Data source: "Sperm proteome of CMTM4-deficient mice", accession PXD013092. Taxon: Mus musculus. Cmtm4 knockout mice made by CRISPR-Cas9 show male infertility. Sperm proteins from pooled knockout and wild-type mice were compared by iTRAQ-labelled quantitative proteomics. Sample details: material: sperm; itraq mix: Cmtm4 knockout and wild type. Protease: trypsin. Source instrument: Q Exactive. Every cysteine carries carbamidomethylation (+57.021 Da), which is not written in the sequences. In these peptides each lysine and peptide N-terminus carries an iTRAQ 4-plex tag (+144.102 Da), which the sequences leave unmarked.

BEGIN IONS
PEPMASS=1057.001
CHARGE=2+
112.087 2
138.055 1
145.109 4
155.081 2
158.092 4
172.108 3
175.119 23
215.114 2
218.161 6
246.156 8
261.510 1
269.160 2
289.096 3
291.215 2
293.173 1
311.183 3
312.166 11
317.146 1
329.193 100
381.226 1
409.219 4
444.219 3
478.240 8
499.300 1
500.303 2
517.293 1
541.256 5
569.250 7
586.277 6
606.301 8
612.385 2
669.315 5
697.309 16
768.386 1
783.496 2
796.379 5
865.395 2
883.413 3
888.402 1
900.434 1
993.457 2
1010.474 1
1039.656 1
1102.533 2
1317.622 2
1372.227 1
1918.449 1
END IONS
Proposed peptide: TYCQVSQTLSLEDDPGR
Confidence in the match: firm, 99%
Next best: none found
Calculated monoisotopic mass: 2111.9915 Da
Cleavages seen: 11 of 16
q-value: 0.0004
From protein: Testis-expressed protein 101 (Tex101, Q9JMI7)
Position in protein: 26-42
Taxon: Mus musculus
Neutral mass: 2111.987 Da
Cleavage: one end was not made by the enzyme
Order not fixed by the main ion series: T8-L9, S10-D13, P15-G16
Peak annotations:
175.119 y1 +R
329.193 y3 +PG
444.219 y4 +D
888.402 y8
1102.533 y10 +TL
1317.622 y12 +SQ
246.156 b1 +T
409.219 b2 +Y
569.250 b3 +C
697.309 b4 +Q
796.379 b5 +V
883.413 b6 +S
158.092 y1-17
215.114 y2-17
311.183 y3-18
312.166 y3-17
865.395 b6-18
993.457 b7-18
218.161 a1
381.226 a2
541.256 a3
669.315 a4
768.386 a5
155.081 internal PG
289.096 internal CQ
317.146 internal SQT
112.087 imm. R-17
145.109 tag ion